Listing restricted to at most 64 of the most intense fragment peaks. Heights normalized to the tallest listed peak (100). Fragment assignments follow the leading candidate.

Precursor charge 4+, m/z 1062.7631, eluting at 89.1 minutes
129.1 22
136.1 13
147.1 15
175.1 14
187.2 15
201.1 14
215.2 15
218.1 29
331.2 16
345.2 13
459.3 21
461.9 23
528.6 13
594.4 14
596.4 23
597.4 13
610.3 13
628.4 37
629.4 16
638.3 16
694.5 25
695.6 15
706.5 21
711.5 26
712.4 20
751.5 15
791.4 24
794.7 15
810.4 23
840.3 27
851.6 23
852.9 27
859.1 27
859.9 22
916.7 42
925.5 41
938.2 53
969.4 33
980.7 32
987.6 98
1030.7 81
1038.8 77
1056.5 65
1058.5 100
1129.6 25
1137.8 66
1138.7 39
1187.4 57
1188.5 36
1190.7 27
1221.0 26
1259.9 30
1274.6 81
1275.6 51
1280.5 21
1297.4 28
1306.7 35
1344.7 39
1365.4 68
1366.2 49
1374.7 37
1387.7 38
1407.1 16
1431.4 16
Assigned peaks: 147.1 y1, 218.1 y2, 331.2 y3, 459.3 y4, 596.4 y5, 711.5 y6, 810.4 y7, 925.5 y8, 1056.5 y9, 594.4 y10²⁺, 1274.6 y11, 1387.7 y12, 694.5 y12²⁺, 1030.7 y19²⁺, 1137.8 y21²⁺, 1187.4 y22²⁺, 1297.4 y36³⁺, 628.4 b7, 852.9 b16²⁺, 1038.8 b20²⁺, 1374.7 b27²⁺, 1431.4 b28²⁺, 1306.7 b37³⁺, 1344.7 b38³⁺, 129.1 y1-H2O, 201.1 y2-NH3, 610.3 b7-H2O, 1058.5 precursor-H2O⁴⁺, 629.4 b7+i, 1275.6 y11+i
Peptide: TSLGPN[Deamidated]GLDKMMVDKDGDVTITNDGATILSMMDVDHQIAK (65%); TSLGPNGLDKMMVDKDGDVTITN[Deamidated]DGATILSMMDVDHQIAK (10%)
The peaks do not settle the modification site.

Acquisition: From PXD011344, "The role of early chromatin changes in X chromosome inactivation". The sample originates from Mus musculus. Nuclear extracts, anti-FLAG M2 magnetic bead IP, on-bead trypsin/LysC digestion, C18 StageTip desalting; nano-LC on 50 cm C18 column, 100 min gradient, Orbitrap Fusion with HCD fragmentation and ion trap MS2; label-free quantification. Conditions of this sample: strain: TX1072 female embryonic stem cell line or derived clone; material: embryonic stem cell nuclear extract; extract: anti-FLAG immunoprecipitation, on-bead digest. The protein sample was treated with trypsin for digestion. The measurements used Orbitrap Fusion as the mass spectrometer and HCD for fragmentation. Expect fragment mass errors of up to 0.5 m/z.